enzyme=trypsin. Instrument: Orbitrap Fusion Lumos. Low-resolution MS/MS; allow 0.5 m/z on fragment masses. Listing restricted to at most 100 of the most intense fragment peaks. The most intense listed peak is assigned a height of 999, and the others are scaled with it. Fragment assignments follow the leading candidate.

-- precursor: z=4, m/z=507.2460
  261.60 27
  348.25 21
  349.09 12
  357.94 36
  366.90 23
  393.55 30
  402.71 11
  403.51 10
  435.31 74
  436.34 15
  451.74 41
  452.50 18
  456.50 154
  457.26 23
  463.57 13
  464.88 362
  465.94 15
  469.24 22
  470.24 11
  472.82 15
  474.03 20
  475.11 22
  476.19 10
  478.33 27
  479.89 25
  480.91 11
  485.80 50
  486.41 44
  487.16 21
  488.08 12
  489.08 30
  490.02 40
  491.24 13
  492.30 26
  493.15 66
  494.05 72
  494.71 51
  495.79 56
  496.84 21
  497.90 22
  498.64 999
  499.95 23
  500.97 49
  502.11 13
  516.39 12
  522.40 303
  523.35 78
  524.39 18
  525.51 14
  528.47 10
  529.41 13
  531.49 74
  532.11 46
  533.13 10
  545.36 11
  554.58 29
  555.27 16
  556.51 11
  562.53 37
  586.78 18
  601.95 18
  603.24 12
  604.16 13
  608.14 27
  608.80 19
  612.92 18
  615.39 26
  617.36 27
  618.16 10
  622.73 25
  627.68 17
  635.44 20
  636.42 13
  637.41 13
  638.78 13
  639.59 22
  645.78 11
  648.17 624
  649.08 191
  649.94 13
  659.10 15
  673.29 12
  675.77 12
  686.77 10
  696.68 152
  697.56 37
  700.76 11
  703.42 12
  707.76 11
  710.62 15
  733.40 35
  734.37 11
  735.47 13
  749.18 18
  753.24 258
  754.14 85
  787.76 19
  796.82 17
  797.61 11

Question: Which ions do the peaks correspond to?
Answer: y3 +SNK (348.25); y4 +S (435.31); y5 +S (522.40); b12++ (648.17); b13++ +P (696.68); b13+++ (464.88); b14++ +L (753.24); y6-H2O (617.36); y4 isotope (436.34); y5 isotope (523.35); y6-H2O isotope (618.16)

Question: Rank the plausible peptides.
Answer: VSHTSYQPHGEAPLSSSNK
How sure: fairly high

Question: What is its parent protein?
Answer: NADH:flavin oxidoreductase/NADH oxidase N-terminal domain-containing protein (SELMODRAFT_270843, D8RGM8), residues 121 to 139 (shared; other genes: 1).

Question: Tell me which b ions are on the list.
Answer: b12, b13 and b14.

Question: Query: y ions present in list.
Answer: y3, y4 and y5.

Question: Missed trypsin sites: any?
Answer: None were missed.